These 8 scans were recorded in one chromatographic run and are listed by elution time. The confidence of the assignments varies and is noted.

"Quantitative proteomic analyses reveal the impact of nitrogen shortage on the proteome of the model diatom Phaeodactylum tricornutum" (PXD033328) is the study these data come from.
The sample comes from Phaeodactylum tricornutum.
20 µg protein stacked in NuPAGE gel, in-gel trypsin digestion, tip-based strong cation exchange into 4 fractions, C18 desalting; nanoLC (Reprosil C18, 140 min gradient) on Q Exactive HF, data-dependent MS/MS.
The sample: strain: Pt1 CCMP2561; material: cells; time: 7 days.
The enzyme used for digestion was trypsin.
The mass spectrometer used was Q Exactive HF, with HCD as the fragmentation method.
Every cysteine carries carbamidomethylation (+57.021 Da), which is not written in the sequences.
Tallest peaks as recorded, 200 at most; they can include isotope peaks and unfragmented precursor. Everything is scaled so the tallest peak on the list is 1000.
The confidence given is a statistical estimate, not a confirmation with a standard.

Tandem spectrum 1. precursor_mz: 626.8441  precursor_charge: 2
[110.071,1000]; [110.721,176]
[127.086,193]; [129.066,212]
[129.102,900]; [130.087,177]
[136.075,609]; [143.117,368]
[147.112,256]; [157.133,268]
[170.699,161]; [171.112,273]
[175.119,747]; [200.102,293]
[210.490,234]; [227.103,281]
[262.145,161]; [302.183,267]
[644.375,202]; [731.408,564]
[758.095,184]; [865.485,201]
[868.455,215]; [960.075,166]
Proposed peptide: GAAALHSAGIEVR selected as M+1
Est. probability: 99%
Monoisotopic mass: 1250.6731 Da
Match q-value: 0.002
Protein's organism: Phaeodactylum tricornutum
Order not shown by the fragments: G1-A2, A4-L5, A8-V12
Annotation: imm. H = 110.071; b2 = 129.066; y1 = 175.119; b3 = 200.102; y6 = 644.375; y7 = 731.408; y8 = 868.455

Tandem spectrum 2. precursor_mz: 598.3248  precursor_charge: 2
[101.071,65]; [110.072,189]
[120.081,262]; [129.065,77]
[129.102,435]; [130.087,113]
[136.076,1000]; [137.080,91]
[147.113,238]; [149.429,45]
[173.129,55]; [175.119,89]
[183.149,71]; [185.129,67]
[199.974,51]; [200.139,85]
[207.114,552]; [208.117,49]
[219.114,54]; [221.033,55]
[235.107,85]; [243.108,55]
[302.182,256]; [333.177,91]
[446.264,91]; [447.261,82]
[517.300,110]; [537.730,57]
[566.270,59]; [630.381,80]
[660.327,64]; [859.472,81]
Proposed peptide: AYTGTALALADK selected as M+1
Est. probability: 99%
Monoisotopic mass: 1193.6292 Da
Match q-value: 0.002
Protein's organism: Phaeodactylum tricornutum
Order not shown by the fragments: A1-Y2, G4-A6, A10-D11
Annotation: y1-H2O = 129.102; y1-NH3 = 130.087; imm. Y = 136.076; imm. Y isotope = 137.080; y1 = 147.113; AL internal = 185.129; a2 = 207.114; a2 isotope = 208.117; b2 = 235.107; y3 = 333.177; y4 = 446.264; y5 = 517.300; y6 = 630.381; b7-H2O = 660.327; y9 = 859.472

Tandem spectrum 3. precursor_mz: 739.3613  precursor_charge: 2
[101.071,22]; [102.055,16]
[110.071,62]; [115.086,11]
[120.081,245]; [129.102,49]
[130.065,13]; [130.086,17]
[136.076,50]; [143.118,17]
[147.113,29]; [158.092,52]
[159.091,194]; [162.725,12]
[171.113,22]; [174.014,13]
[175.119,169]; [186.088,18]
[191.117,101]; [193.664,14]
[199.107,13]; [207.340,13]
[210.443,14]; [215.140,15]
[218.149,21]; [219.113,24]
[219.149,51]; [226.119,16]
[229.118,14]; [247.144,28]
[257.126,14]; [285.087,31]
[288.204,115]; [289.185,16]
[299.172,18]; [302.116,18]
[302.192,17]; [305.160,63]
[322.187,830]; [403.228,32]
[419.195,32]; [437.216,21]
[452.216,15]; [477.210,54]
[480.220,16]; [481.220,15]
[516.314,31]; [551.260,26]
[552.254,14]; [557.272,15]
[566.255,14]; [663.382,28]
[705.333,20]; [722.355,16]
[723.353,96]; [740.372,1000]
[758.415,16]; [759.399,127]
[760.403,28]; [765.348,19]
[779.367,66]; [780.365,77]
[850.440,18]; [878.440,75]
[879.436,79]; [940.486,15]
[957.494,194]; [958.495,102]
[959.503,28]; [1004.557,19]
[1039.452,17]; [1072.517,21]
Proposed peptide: AFWDPTPTGTDLR selected as M+1
Est. probability: 99%
Monoisotopic mass: 1475.7045 Da
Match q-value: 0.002
Protein's organism: Phaeodactylum tricornutum
Order not shown by the fragments: A1-F2, P5-T6, P7-T10
Annotation: imm. F = 120.081; y1-NH3 = 158.092; imm. W = 159.091; y1 = 175.119; a2 = 191.117; b2 = 219.113; y2 = 288.204; y3 = 403.228; y7 = 759.399; y7 isotope = 760.403; y9-NH3 = 940.486; y9 = 957.494; y9 isotope = 958.495; y9 2nd isotope = 959.503; y10 = 1072.517

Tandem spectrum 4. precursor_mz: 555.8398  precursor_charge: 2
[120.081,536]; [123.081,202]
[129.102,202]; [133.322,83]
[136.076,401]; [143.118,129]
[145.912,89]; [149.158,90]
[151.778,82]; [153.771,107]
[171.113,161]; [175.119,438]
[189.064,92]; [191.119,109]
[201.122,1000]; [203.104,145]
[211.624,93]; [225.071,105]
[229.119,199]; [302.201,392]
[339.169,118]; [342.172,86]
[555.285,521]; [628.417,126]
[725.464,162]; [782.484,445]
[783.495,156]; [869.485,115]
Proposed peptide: DLVGPGGIILR selected as M+1
Est. probability: 99%
Monoisotopic mass: 1108.6604 Da
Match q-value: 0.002
Protein's organism: Phaeodactylum tricornutum
Order not shown by the fragments: D1-L2, G6-L10
Annotation: GI-CO internal = 143.118; GI internal = 171.113; y1 = 175.119; a2 = 201.122; b2 = 229.119; y6 = 628.417; y7 = 725.464; y8 = 782.484

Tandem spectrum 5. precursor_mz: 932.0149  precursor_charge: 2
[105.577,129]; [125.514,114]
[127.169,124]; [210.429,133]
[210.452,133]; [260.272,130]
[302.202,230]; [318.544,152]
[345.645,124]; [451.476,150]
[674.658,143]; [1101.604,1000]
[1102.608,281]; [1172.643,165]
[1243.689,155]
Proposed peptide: YTAAVLAAPPSALLYANR selected as M+1
Est. probability: 60%
Also possible: something unlisted (40%)
Annotation: y10 = 1101.604; y10 isotope = 1102.608; y11 = 1172.643; y12 = 1243.689

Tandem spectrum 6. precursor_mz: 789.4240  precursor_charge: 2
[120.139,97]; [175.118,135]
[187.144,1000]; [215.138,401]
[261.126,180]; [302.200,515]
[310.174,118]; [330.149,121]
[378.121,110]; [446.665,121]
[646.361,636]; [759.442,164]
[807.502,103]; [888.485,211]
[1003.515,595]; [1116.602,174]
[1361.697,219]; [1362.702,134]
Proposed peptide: TISSAIDEIPVFQR selected as M+2
Est. probability: 99%
Monoisotopic mass: 1574.8304 Da
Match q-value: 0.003
Protein's organism: Phaeodactylum tricornutum
Order not shown by the fragments: T1-I2, S3-A5, P10-Q13
Annotation: y1 = 175.118; a2 = 187.144; b2 = 215.138; y5 = 646.361; y6 = 759.442; y7 = 888.485; y8 = 1003.515; y9 = 1116.602; y12 = 1361.697; y12 isotope = 1362.702

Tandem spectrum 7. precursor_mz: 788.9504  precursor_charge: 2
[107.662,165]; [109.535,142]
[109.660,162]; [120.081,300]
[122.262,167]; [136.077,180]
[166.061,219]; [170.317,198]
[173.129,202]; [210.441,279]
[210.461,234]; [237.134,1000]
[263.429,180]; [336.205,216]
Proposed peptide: VHVPDQLVWELIK selected as M+1
Est. probability: 30%
Also possible: something unlisted (70%)
Annotation: b2 = 237.134; b3 = 336.205

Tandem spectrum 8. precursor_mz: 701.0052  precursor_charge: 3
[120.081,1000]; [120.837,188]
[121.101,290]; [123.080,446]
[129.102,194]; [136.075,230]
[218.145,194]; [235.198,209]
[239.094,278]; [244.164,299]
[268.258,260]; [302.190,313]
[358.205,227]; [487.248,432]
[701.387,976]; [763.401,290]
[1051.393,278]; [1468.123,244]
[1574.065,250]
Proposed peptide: SGITWGEDTLFEYLENPK selected as M+2
Est. probability: 60%
Also possible: something unlisted (40%)
Annotation: imm. F = 120.081; y1-H2O = 129.102; imm. Y = 136.075; y2 = 244.164; y3 = 358.205; y4 = 487.248; y6 = 763.401